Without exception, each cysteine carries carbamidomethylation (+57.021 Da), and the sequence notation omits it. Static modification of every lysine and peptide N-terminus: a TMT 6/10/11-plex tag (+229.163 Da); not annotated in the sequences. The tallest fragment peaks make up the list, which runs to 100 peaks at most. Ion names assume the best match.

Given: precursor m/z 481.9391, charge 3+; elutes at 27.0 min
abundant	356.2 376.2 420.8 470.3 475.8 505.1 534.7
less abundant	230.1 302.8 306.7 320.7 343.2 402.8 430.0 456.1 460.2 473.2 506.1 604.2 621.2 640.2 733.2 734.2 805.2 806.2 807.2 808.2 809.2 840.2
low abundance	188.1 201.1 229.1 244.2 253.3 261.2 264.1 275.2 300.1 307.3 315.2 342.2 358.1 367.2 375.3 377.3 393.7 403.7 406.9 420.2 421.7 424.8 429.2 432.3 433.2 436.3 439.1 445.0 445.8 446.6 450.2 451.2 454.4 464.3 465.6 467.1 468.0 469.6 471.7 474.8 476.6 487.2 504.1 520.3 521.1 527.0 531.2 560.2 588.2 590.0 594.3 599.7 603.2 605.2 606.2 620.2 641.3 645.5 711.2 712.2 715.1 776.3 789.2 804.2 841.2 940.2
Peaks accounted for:
y1 +K	376.2
y2 +E	505.1
y3 +V	604.2
y3^2	302.8
y4 +E	733.2
y5 +A	804.2
y5^2	402.8
b2 +HC	527.0
b2^2	264.1
b3 +I	640.2
b3^2	320.7
b4 +A	711.2
b4^2	356.2
b5 +E	840.2
b5^2	420.8
b6^2 +V	470.3
b7^2 +E	534.7
y2-H2O	487.2
precursor-H2O^3	475.8
y1 isotope	377.3
y2 isotope	506.1
y3 isotope	605.2
b3 isotope	641.3
b4 isotope	712.2
b5 isotope	841.2
First choice: HCIAEVEK (0.99)
Modifications: only the fixed ones; Theoretical neutral mass: 1442.7957 Da; Source protein: Albumin (ALB, P02769); Measured neutral mass: 1442.795 Da

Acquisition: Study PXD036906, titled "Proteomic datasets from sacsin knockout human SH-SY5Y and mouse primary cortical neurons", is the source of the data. Sampled organism(s): Mus musculus. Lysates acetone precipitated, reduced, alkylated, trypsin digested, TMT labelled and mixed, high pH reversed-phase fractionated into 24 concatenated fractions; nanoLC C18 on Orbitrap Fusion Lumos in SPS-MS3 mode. Enzymatic digestion was performed using trypsin. The peptide ions were fragmented by CID. Fragment tolerance: 0.5 m/z.